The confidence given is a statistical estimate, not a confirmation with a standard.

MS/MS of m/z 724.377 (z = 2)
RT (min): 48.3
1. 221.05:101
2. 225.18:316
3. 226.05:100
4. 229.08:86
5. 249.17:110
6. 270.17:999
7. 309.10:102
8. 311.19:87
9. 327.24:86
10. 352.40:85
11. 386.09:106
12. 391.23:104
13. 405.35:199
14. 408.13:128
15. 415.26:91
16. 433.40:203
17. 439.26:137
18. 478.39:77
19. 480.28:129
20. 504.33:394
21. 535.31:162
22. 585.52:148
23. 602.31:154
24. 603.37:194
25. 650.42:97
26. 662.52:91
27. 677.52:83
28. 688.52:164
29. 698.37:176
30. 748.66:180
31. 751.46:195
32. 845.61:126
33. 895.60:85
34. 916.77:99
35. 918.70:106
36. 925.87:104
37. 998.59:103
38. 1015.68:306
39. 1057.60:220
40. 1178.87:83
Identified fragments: 391.23 (y3), 504.33 (y4), 918.70 (y8), 1015.68 (y9), 270.17 (b3), 433.40 (b4), 1057.60 (b10), 998.59 (y9-NH3), 415.26 (b4-H2O), 405.35 (a4)
Ranking:
* GVLYPDGLELSER [90%]
Modified residues: none
Formula: C64H102N16O22
Calculated monoisotopic mass: 1446.7355 Da
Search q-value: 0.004
Protein: Testis-specific serine/threonine-protein kinase 6 (Tssk6, Q925K9)
Protein positions: 227-239
Species: Mus musculus
Residues whose order the peaks leave open: G1-L3, D6-E9, S11-R13

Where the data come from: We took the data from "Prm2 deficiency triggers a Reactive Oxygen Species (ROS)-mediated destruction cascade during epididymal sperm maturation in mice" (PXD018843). The sample comes from Mus musculus. Digest: trypsin. The mass spectrometer used was LTQ Orbitrap Elite, with CID as the fragmentation method. Fragment tolerance: 0.5 m/z.